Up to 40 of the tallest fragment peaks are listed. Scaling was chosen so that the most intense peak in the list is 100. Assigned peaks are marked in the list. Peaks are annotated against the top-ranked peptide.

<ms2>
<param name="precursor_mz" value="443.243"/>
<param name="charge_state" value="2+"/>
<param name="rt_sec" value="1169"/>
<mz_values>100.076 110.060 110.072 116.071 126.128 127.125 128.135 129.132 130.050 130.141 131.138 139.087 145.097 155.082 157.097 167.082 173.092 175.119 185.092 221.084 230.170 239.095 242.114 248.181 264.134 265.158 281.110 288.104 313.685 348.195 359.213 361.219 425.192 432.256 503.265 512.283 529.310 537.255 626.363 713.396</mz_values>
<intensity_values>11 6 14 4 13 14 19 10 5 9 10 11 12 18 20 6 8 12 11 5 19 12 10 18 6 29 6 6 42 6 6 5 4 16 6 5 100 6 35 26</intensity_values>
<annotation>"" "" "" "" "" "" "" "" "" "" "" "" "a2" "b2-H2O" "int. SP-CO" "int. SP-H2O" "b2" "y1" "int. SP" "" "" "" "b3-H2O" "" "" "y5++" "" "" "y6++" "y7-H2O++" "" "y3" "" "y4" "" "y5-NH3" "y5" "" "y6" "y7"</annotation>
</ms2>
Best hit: ATSPPASVR [near certain]
Modifications: none
Molecular formula: C37H64N12O13
Calculated mass: 884.4716 Da
Explained intensity: 62%
Backbone bonds with an ion: 6 of 8
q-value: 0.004
Protein: G-protein coupled receptor 143 (GPR143, P51810)
Taxon: Homo sapiens
Precursor neutral mass: 884.471 Da
Residues the ladder does not order: A1-T2, S7-V8

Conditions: Source organism: Homo sapiens. MHC class I peptides immunoprecipitated with heavy-labelled hipMHC standards added, size-exclusion filtered, TMT 6-plex labelled, SP3 cleanup; C18 trap and analytical capillary column, Q Exactive HF-X. Recorded for this sample: strain: SK-MEL-28; material: cultured cells; extract: MHC class I immunoprecipitated peptides. Was there a digestion step? No, the peptides were measured without protease treatment. The spectra were recorded with HCD fragmentation.